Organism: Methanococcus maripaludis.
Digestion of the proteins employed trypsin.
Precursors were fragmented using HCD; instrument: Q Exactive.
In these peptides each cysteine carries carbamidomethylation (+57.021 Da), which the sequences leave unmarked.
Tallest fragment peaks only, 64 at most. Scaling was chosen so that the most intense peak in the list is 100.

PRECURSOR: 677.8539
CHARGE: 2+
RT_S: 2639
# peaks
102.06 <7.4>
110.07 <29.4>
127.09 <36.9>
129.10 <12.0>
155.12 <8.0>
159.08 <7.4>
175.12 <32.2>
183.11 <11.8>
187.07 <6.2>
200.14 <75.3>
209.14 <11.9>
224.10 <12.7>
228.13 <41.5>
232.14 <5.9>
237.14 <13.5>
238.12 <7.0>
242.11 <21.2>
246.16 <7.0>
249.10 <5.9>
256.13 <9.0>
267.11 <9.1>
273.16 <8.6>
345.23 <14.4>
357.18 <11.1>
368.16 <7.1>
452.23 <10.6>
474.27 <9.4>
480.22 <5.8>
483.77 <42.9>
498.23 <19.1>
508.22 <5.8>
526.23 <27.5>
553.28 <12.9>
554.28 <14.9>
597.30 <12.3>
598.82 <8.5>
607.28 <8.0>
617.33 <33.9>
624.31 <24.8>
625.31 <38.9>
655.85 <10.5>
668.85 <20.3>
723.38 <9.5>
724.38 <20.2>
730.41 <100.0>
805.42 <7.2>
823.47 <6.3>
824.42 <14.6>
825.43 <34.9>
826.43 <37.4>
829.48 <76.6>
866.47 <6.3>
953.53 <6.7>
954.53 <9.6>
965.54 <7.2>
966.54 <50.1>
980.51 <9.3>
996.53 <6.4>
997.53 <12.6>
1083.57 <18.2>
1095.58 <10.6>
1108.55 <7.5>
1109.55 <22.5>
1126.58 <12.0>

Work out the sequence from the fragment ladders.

The neutral mass calculated from the precursor m/z 677.8539 and charge 2+ is 1353.693 Da.

y ions: C-terminus first, starting mass water plus a proton (19.018):
y1 175.12: +156.10 = R
y2 246.16: +71.04 = A
y3 345.23: +99.07 = V
y4 474.27: +129.04 = E
y5 617.33: +143.06 = E(+14.02)
y6 730.41: +113.08 = L/I
y7 829.48: +99.07 = V
y8 966.54: +137.06 = H
y9 1095.58: +129.04 = E
Taking the last y ion from MH+ leaves 259.12 = a gap that may be K + M (this step gives no order)

b series, reading in from the N-terminus, initial value a proton (1.007):
b2 159.08: +158.07 = a gap that may be A + S, or G + T (this step gives no order)
b? 526.23: +367.15 = an unread stretch
b? 1109.55: +583.32 = an unread stretch
Step from the last b ion to MH+ less water: 227.14 = a gap that may be A + R, or L/I + N, or Q + V (this step gives no order)

Across the two ladders, b 159.08 to the complement of y 1095.58: 101.05 = T

So far the sequence reads (158.07 Da)TEHVLE(+14.02)EVAR, with masses in place of the unread parts. Each L may be isoleucine.

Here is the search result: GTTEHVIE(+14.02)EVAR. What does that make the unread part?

158.07: GT, 158.069 by calculation
The whole peptide comes to 1353.689 Da, against 1353.693 measured.

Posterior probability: 85%
What each peak is:
y1: 175.12
y2: 246.16
y3: 345.23
y4: 474.27
y5: 617.33
y6: 730.41
y7: 829.48
y8: 966.54
y8++: 483.77
y9: 1095.58
y10++: 598.82
b2: 159.08
b5: 526.23
b10: 1109.55
b3-H2O: 242.11
b5-H2O: 508.22
b6-H2O: 607.28
a5: 498.23
parent-H2O++: 668.85
HV-CO internal: 209.14
HV internal: 237.14
EH-H2O internal: 249.10
EH internal: 267.11
TEH internal: 368.16
E immonium: 102.06
H immonium: 110.07